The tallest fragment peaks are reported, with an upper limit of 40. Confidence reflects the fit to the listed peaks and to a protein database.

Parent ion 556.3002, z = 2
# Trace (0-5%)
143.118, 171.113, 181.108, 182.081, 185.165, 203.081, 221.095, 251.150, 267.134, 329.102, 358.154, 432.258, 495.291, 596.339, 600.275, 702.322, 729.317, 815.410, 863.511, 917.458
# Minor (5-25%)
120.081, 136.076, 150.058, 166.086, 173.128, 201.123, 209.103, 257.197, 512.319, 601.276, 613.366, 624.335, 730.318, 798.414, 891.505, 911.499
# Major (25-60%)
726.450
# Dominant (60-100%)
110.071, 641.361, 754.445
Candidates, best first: {"RLLEEIHAM": "almost certain, 99%"}
Modifications: none; Elemental formula: C48H82N14O14S; Calculated monoisotopic mass: 1110.5856 Da; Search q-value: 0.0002; Species: Homo sapiens; Observed mass: 1110.586 Da
Peaks accounted for: 110.071: immonium H, 150.058: y1, 181.108: HA-CO internal, 209.103: HA internal, 221.095: y2, 251.150: IH internal, 358.154: y3, 495.291: b4-NH3, 512.319: b4, 600.275: y5, 613.366: a5, 624.335: b5-NH3, 641.361: b5, 726.450: a6, 729.317: y6, 754.445: b6, 863.511: a7, 891.505: b7

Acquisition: Species sampled: Homo sapiens. The peptides under study were measured in the absence of a protease digestion step. Mass spectrometer: orbitrap.